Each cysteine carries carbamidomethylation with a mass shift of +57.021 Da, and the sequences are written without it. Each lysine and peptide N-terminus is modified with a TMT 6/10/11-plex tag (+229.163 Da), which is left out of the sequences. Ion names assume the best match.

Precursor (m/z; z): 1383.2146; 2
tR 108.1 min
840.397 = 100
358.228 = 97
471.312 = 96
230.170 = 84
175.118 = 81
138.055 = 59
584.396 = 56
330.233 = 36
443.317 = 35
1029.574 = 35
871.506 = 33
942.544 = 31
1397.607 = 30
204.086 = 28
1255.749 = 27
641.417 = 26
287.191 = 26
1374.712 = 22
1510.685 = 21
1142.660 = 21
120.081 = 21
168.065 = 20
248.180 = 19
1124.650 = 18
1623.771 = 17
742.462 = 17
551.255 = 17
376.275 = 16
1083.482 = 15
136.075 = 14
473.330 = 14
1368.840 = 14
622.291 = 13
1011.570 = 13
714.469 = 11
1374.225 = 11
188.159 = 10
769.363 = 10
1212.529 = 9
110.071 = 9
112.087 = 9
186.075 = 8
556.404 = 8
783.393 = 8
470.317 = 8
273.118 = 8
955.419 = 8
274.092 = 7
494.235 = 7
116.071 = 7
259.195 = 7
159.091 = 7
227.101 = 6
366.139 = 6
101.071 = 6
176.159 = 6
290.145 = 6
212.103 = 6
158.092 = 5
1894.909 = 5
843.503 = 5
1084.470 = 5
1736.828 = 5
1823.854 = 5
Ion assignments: 840.397 (y8); 358.228 (b2); 471.312 (b3); 230.170 (cleaved tag); 175.118 (y1); 584.396 (b4); 330.233 (a2); 443.317 (a3); 1029.574 (b9); 871.506 (b7); 942.544 (b8); 1397.607 (y13); 1255.749 (b11); 641.417 (b5); 287.191 (b1); 1374.712 (p-NH3^2+); 1510.685 (y14); 1142.660 (b10); 120.081 (imm. F); 1124.650 (b10-H2O); 1623.771 (y15); 742.462 (b6); 551.255 (y5); 1083.482 (y10); 622.291 (y6); 1011.570 (b9-H2O); 714.469 (a6); 769.363 (y7); 1212.529 (y11); 112.087 (imm. R-NH3); 556.404 (a4); 273.118 (y2-NH3); 955.419 (y9); 494.235 (y4); 259.195 (a1); 101.071 (imm. Q); 290.145 (y2); 158.092 (y1-NH3); 1894.909 (y18)
Peptide matches:
* GAILGTEASIILGQEQDAFAGGFDR	99%
Calculated monoisotopic mass: 2764.4235 Da
Precursor mass error: -3.2 ppm
Share of listed intensity explained: 78%
Protein match: Pentraxin family member (CRP, C4T8B4)
Protein positions: 143-167
Species: Bos taurus
Residues whose order the peaks leave open: G13-Q14, G22-F23

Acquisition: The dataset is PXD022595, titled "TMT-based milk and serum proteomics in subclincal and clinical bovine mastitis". Sample species: Bos taurus. Sample conditions: material: serum. Digestion enzyme: trypsin. Measurements were performed with Q Exactive as the instrument.